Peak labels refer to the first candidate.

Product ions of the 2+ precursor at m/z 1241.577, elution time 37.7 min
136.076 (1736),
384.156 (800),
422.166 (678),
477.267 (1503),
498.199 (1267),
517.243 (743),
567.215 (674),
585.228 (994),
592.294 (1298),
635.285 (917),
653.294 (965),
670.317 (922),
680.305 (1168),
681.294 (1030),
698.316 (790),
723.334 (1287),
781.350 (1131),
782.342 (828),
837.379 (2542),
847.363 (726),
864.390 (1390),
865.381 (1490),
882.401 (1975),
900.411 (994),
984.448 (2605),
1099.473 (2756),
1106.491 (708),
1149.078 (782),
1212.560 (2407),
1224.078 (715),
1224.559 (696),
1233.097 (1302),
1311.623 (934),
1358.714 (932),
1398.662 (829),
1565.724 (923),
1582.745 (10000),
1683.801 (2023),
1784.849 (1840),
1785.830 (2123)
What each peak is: 477.267 -> y4, 592.294 -> y5, 723.334 -> y6, 837.379 -> y7, 984.448 -> y8, 1099.473 -> y9, 1212.560 -> y10, 1311.623 -> y11, 1398.662 -> y12, 1582.745 -> y14, 1683.801 -> y15, 1784.849 -> y16, 384.156 -> b3, 498.199 -> b4, 585.228 -> b5, 698.316 -> b6, 900.411 -> b8, 1565.724 -> y14-NH3, 567.215 -> b5-H2O, 680.305 -> b6-H2O, 681.294 -> b6-NH3, 781.350 -> b7-H2O, 782.342 -> b7-NH3, 882.401 -> b8-H2O, 670.317 -> a6, 422.166 -> internal GYNS, 136.076 -> imm. Y
Candidates, best first: {"YGYNSLTTPSSVIDFNMDTQTK": "99%"}
Modified residues: none
Formula: C108H164N26O39S
Monoisotopic mass: 2481.1370 Da
Matched intensity: 77%
Taxon: Cellulophaga lytica
Precursor neutral mass: 2481.139 Da
Order not shown by the fragments: Y1-Y3, P9-S10, T19-K22

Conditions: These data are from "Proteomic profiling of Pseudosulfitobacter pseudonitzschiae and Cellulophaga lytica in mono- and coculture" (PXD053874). The study covers Cellulophaga lytica and Pseudosulfitobacter pseudonitzschiae. The sample: material: cells from agar colonies; medium: RMAR agar (1.2% agar). The digesting enzyme was trypsin. Acquired on Orbitrap Exploris 480 with HCD.